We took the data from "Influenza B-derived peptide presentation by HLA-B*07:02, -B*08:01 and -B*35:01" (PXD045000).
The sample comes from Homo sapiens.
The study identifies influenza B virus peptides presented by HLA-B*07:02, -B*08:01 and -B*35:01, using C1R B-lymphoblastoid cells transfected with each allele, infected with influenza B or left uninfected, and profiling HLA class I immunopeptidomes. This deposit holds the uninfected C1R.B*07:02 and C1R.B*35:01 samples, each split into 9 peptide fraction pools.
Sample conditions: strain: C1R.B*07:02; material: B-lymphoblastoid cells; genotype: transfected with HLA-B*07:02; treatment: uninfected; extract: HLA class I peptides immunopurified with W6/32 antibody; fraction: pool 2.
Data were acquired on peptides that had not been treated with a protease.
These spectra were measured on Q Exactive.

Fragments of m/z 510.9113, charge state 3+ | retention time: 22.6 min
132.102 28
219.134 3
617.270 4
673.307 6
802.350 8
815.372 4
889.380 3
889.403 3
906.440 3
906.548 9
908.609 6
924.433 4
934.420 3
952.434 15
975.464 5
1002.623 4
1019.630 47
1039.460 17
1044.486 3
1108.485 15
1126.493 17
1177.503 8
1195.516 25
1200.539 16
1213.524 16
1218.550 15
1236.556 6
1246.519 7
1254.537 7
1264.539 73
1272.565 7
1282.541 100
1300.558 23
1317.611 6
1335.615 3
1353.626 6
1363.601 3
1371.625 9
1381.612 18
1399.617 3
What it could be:
1) SPREM[Oxidation]PTHSSSSVL (confidence 99%)
Elemental formula: C62H103N19O24S; Mass error: -1.5 ppm; Matched intensity: 57%; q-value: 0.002; Protein: Uncharacterized protein C5orf34 (C5orf34, Q96MH7); Protein positions: 543-556; Measured neutral mass: 1529.712 Da; Residues the ladder does not order: S1-M5, P6-T7
Identified fragments:
* 132.102 = y1
* 617.270 = b5
* 815.372 = b7
* 924.433 = a8
* 934.420 = b8-H2O
* 952.434 = b8
* 975.464 = b9-CH4SO
* 1039.460 = b9
* 1108.485 = b10-H2O
* 1126.493 = b10
* 1195.516 = b11-H2O
* 1213.524 = b11
* 1236.556 = b12-CH4SO
* 1272.565 = a12
* 1282.541 = b12-H2O
* 1300.558 = b12
* 1371.625 = a13
* 1381.612 = b13-H2O
* 1399.617 = b13